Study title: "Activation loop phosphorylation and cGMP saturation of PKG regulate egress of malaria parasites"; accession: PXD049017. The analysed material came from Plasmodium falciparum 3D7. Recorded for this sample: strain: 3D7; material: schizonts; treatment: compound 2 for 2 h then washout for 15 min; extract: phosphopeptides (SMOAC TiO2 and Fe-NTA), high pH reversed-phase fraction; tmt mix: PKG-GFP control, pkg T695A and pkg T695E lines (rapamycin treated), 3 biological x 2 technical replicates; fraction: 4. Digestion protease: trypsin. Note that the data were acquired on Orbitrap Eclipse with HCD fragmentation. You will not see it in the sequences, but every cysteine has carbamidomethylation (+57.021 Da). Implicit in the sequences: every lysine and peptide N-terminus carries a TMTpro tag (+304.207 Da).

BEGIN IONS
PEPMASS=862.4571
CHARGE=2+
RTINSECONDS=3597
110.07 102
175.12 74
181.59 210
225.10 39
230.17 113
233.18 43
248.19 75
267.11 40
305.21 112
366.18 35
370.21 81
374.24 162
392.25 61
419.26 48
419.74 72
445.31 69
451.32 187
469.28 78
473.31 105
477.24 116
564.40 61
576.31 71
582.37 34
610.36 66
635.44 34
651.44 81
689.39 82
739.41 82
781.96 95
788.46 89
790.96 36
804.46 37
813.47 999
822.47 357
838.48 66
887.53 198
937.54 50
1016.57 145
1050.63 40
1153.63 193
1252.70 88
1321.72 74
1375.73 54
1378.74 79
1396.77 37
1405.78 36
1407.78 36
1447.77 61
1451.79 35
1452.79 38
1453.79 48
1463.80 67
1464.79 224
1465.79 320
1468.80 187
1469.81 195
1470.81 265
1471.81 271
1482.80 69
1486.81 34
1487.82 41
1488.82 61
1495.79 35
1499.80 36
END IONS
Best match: S(+79.97)VHEVVLVGGSTR [99%]
Modified residues: phosphorylation on S1; Formula: C65[13C]7H124N19[15N]2O25P; Theoretical neutral mass: 1722.8990 Da; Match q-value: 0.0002; Protein match: Heat shock 70 kDa protein (P11144); Species: Plasmodium falciparum; Neutral mass: 1722.900 Da
Peak annotations: {"y1": 175.12, "y5": 477.24, "y6": 576.31, "y7": 689.39, "y8": 788.46, "y9": 887.53, "y10": 1016.57, "y11": 1153.63, "y12": 1252.70, "b2-98": 473.31, "b3-98": 610.36, "b4-98": 739.41, "b5-98": 838.48, "b6-98": 937.54, "b6-98^2": 469.28, "b7-98": 1050.63, "precursor-98^2": 813.47, "VHE internal": 366.18, "immonium H": 110.07, "tag ion": 305.21}